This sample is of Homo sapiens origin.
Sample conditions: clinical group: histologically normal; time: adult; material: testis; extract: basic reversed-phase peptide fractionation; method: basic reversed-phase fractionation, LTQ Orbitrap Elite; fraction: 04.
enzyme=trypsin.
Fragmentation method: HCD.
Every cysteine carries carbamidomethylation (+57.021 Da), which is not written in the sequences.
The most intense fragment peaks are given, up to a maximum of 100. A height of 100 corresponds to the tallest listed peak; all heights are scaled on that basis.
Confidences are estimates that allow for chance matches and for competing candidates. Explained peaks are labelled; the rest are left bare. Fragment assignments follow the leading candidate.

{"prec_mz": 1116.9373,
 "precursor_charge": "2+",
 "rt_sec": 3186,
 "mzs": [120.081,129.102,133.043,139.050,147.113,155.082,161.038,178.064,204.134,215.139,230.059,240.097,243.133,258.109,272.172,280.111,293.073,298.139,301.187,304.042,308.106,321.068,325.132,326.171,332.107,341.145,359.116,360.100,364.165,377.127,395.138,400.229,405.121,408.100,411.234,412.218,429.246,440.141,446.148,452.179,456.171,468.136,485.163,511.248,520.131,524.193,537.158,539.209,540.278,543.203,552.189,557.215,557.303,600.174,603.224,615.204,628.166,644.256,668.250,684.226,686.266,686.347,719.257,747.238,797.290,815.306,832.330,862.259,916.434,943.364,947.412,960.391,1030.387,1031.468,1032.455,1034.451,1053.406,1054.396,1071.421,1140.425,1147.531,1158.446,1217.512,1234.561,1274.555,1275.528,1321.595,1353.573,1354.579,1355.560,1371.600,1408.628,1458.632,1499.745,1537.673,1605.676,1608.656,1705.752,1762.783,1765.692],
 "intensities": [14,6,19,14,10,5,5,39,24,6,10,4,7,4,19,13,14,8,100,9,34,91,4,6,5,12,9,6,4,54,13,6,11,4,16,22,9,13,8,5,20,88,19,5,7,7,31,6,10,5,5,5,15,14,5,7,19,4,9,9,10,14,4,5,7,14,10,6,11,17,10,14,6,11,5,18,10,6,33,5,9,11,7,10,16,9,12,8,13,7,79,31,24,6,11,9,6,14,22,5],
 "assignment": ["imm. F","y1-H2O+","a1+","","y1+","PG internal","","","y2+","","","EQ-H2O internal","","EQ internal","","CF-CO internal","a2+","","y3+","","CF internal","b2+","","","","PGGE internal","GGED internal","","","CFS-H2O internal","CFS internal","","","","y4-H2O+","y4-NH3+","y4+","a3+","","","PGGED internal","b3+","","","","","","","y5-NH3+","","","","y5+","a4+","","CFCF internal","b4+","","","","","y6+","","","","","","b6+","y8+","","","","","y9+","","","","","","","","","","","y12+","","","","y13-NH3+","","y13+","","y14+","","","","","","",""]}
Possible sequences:
#1 CCFCFSPGGEDTEEQQPGK (confidence 99%)
Modifications: only the fixed ones | Bond coverage: 14 of 18 | Taxon: Homo sapiens | Precursor neutral mass: 2231.860 Da | Stretches of unproven order: G8-E10, T12-E13